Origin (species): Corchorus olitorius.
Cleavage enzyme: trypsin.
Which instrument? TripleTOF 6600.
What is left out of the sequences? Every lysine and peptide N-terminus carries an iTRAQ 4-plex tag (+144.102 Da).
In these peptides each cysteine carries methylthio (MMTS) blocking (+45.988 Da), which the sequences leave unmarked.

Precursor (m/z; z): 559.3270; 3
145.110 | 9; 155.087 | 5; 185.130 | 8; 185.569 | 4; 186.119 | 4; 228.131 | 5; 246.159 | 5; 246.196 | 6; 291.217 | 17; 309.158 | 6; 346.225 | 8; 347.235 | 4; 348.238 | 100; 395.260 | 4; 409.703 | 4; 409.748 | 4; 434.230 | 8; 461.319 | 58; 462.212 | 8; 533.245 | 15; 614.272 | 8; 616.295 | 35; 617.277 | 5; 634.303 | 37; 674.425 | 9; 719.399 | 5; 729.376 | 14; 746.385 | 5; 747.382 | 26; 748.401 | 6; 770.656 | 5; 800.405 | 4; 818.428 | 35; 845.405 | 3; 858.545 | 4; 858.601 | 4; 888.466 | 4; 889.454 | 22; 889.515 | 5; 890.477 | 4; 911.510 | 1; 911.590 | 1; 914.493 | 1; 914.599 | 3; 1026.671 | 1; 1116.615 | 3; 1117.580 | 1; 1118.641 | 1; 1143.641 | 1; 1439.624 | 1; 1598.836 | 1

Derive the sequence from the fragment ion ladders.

Precursor m/z = 559.3270, charge = 3+, neutral mass = 1674.959 Da.

The y ions, taken from the C-terminus, build up from water plus a proton (19.018):
y1 291.217: +272.199 = K(+144.10)
y2 348.238: +57.021 = G
y3 461.319: +113.081 = L/I
y5 674.425: +213.106 = possibly G + R, or N + V (order not shown)
y7 858.545: +184.120 = possibly A + L/I (order not shown)
Difference between MH+ and the last y ion: 817.42 = residues left unassigned

From the N-terminus, the b series, with one proton (1.007) as its origin:
b? 462.212: +461.205 = possibly M + W, after taking off the terminal +144.10 (order not shown)
b? 533.245: +71.033 = A
b? 634.303: +101.058 = T
b? 747.382: +113.079 = L/I
b? 818.428: +71.046 = A
b? 889.454: +71.026 = A

From b 889.454, y 674.425 and the neutral mass: 113.09 = L/I

Putting the steps together: [gap 461.205]ATLAAL[gap 213.106]LGK. This is not a full sequence. Any L could be I.

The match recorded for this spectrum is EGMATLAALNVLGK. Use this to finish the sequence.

(itraq4)-EGM accounts for the 461.205 gap (calc. 461.207).
NV accounts for the 213.106 gap (calc. 213.111).
Total: 1674.958 Da calculated, 1674.959 Da from the precursor.

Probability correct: 99%
Fragment assignments: y_1+ 291.217, y_2+ 348.238, y_3+ 461.319, y_5+ 674.425, y_7+ 858.545, b_3+ 462.212, b_4+ 533.245, b_5+ 634.303, b_6+ 747.382, b_7+ 818.428, b_8+ 889.454, b_5-H2O+ 616.295, b_6-H2O+ 729.376, b_7-H2O+ 800.405, a_1+ 246.159, internal-LA 185.130, internal-LN 228.131, cleaved tag 145.110